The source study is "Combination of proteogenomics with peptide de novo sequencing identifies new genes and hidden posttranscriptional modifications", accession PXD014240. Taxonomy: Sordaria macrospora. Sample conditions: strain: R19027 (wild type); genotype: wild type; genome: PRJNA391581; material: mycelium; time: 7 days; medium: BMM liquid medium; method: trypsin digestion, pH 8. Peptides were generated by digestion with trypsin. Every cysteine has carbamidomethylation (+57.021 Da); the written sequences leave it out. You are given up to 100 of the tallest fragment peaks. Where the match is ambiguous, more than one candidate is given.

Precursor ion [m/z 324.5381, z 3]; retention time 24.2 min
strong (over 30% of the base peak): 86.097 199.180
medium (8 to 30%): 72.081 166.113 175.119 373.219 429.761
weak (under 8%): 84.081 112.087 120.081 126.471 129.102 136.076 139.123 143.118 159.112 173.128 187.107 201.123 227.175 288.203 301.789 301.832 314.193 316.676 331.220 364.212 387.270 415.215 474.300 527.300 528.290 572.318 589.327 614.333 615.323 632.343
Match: LILSVDRR, probability 99%
Explained intensity: 86%
Bonds covered: 5 of 7
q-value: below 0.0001
Protein: Adenosine deaminase domain-containing protein (SMACR_01875, A0A8S8ZTF7)
Protein positions: 142-149
Annotated peaks: y1 +R at 175.119, y2 +R at 331.220, y2++ at 166.113, y5 +SVD at 632.343, y5++ at 316.676, y6++ +L at 373.219, y7++ +I at 429.761, b2 +LI at 227.175, y2-NH3 at 314.193, y4-H2O at 527.300, y4-NH3 at 528.290, y5-H2O at 614.333, y5-NH3 at 615.323, y6-H2O++ at 364.212, a2 at 199.180, int SV-CO at 159.112, int LS-CO at 173.128, int SV at 187.107, int LS at 201.123, int LSVD at 415.215, imm V at 72.081, imm L/I at 86.097, imm R-NH3 at 112.087